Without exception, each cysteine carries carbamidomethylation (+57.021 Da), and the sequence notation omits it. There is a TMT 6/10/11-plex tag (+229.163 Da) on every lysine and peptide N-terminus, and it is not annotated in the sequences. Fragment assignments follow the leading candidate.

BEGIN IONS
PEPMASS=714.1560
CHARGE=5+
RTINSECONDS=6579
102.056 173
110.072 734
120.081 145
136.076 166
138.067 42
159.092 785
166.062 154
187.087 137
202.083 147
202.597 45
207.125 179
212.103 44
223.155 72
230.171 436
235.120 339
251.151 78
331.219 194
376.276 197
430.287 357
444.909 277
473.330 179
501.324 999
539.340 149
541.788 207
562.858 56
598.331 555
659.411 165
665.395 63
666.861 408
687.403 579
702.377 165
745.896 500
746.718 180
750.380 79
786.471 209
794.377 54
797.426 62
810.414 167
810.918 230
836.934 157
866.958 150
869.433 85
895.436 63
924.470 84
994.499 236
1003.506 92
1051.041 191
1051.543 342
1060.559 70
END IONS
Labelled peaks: {"y1": 376.276, "y2": 539.340, "y4": 797.426, "y6++": 541.788, "y7++": 598.331, "y8++": 666.861, "y8+++": 444.909, "y9++": 702.377, "y10++": 745.896, "y11++": 810.414, "y12++": 866.958, "y13++": 924.470, "y15++": 1003.506, "b1": 331.219, "b2": 430.287, "b3": 501.324, "b4": 687.403, "b5": 786.471, "y15-H2O++": 994.499, "y16-H2O++": 1051.041, "y16-NH3++": 1051.543, "a3": 473.330, "a4": 659.411, "int(PH-CO)": 207.125, "int(HL-CO)": 223.155, "int(PH)": 235.120, "int(HL)": 251.151, "imm. E": 102.056, "imm. H": 110.072, "imm. Y": 136.076, "imm. W": 159.092, "intact tag": 230.171, "y11++ iso1": 810.918}
Best hit: TVAWVS[+79.9663]NM[+15.9949]PHLSADIESAHIEREEYK - weak; TVAWVSNM[+15.9949]PHLS[+79.9663]ADIESAHIEREEYK - weak
The fragments leave the site open.
Protein match: Ras/Rap GTPase-activating protein SynGAP (Syngap1, F6SEU4)

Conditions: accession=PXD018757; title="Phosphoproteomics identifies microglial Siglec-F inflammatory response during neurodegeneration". Organism: Mus musculus. Enzyme: trypsin. Precursor fragmentation: HCD.